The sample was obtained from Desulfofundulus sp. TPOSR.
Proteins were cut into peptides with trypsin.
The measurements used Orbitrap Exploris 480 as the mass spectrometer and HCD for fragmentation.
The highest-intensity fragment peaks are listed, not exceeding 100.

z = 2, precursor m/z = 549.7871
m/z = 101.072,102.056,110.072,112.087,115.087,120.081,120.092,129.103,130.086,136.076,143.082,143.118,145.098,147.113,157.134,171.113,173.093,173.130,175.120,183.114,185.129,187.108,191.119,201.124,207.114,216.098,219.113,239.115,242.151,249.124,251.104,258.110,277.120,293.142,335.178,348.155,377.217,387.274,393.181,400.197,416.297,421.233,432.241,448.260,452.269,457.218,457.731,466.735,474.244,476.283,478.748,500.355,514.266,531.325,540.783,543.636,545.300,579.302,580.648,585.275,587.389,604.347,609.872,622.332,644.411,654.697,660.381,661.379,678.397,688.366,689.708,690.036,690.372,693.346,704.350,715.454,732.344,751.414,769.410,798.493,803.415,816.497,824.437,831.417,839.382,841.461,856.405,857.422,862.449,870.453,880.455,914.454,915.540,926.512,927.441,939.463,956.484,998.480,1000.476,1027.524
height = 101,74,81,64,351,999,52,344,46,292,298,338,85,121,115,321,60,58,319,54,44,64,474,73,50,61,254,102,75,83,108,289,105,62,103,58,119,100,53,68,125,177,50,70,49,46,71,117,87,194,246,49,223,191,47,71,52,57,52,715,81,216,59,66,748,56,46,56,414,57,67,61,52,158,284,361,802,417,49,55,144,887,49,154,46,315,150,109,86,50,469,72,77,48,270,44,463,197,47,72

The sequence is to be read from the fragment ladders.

The precursor, m/z 549.7871 with charge state 2+, has neutral mass 1097.560 Da.

From the C-terminus, the y series, with water plus one proton (19.018) as its origin:
y1 175.120: +156.102 = R
y3 377.217: +202.097 = perhaps A + M, or C + V, or T + T (order unknown)
y4 476.283: +99.066 = V
y5 604.347: +128.064 = Q
y6 751.414: +147.067 = F
y7 880.455: +129.041 = E
y8 1027.524: +147.069 = F
Remainder from the last y ion to MH+: 71.04 = A

b series, reading in from the N-terminus, initial value a proton (1.007):
b2 219.113: +218.106 = perhaps A + F (order unknown)
b3 348.155: +129.042 = E

What the steps support is AFEFQV<202.097>R; they leave the rest open.

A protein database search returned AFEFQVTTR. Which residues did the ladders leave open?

202.097 Da is TT, whose residues add up to 202.095.
Total: 1097.551 Da calculated, 1097.560 Da from the precursor.

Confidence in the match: 99%
What each peak is:
Imm-Q 101.072
Imm-E 102.056
Imm-R-NH3 112.087
Imm-F 120.081
y(1) 175.120
a(2) 191.119
b(2) 219.113
b(3) 348.155
y(3) 377.217
y(4) 476.283
y(8)^2+ 514.266
precursor-H2O^2+ 540.783
y(5) 604.347
y(6) 751.414
y(7)-H2O 862.449
y(7) 880.455
y(8) 1027.524
Further peaks fit a co-eluting peptide: RQDGQFVTAGSILVR, 3+, precursor 549.64. Ions: y(3) 387.274, b(3) 400.197, b(4) 457.218, y(4) 500.355, b(5) 585.275, y(5) 587.389, y(6) 644.411, b(6) 732.344, y(8) 816.497, b(7) 831.417